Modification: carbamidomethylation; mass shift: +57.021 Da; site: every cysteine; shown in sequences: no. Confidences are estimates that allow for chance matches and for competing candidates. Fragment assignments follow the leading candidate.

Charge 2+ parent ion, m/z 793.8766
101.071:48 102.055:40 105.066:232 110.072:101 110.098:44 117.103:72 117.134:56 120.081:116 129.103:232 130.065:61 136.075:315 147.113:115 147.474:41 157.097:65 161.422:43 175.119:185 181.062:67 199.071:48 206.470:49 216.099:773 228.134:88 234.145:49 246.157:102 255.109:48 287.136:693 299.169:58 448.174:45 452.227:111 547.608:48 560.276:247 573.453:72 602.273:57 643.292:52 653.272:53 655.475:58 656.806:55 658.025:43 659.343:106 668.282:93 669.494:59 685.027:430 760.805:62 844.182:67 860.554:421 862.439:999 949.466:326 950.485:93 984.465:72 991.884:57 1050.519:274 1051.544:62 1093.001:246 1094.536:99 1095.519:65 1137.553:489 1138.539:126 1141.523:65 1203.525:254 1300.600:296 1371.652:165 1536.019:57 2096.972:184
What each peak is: y1 +R 175.119; y4 +YGG 452.227; y8 862.439; y9 +S 949.466; y10 +T 1050.519; y11 +S 1137.553; y12 +Y 1300.600; y13 +A 1371.652; b2 +SQ 216.099; b3 +A 287.136; y11-H2O^2 560.276; b2-NH3 199.071; immonium Q 101.071; immonium E 102.055; immonium Y 136.075
Best hit: SQAYSTSPALEYGGR (confidence 99%)
Mods: none; Chemical formula: C68H103N19O25; Error: +0.9 ppm; Explained intensity: 51%; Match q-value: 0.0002; Precursor neutral mass: 1585.739 Da

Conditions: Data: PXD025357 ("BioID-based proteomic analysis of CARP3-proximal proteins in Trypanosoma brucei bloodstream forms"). The sample was obtained from Trypanosoma brucei. Sample conditions: material: cells; time: bloodstream form. Protease for the digest: trypsin. Instrument | Q Exactive. The peak lists were processed by MaxQuant, which moves fragments of known charge to their 1+ m/z.